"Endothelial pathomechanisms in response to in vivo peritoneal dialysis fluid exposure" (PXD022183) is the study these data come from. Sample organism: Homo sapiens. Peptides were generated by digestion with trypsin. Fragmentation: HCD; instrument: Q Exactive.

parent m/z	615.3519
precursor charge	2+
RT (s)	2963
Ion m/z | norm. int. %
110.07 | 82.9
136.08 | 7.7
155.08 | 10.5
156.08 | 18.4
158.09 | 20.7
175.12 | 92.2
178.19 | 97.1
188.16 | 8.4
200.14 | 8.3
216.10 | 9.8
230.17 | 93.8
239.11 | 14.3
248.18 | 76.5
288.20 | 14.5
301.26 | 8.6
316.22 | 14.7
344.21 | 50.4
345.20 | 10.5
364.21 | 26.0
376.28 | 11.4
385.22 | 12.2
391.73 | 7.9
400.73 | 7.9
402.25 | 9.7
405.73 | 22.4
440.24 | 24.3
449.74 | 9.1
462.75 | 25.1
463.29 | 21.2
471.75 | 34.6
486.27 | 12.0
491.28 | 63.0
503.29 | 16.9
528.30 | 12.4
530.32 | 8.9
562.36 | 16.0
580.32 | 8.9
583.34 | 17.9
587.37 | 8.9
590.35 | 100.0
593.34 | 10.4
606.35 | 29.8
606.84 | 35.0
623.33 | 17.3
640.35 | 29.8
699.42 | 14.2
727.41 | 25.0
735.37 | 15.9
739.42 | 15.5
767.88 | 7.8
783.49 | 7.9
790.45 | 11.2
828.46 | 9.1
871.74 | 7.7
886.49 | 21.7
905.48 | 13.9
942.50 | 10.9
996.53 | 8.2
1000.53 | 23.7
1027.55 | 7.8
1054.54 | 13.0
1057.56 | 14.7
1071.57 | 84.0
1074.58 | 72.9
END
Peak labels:
ion	m/z
b3	590.35
intact tag	230.17
y1	175.12
imm H	110.07
b2	491.28
b1	344.21
precursor-NH3 2+	606.84
b6 2+	471.75
precursor-H2O 2+	606.35
y5	640.35
b4 2+	364.21
b6-H2O 2+	462.75
b4	727.41
b5-H2O 2+	405.73
y7	886.49
a2	463.29
y1-NH3	158.09
y5-NH3	623.33
y4	503.29
a3	562.36
y6	739.42
a1	316.22
y2	288.20
internal HT	239.11
a4	699.42
b7 2+	528.30
y3-NH3	385.22
y4-NH3	486.27
b6	942.50
internal TN	216.10
y3	402.25
b5	828.46
Peptide matches: {"[TMT6plex]-NFVHTNLR": "almost certain"}
Formula: C52[13C]4H89N16[15N]O14; Calculated mass: 1228.6879 Da; Precursor error: +1.1 ppm; Backbone bonds with an ion: 7 of 7; From protein: Large ribosomal subunit protein uL4 (RPL4, P36578); Residues: 38-45; Protein's organism: Homo sapiens; Neutral mass: 1228.689 Da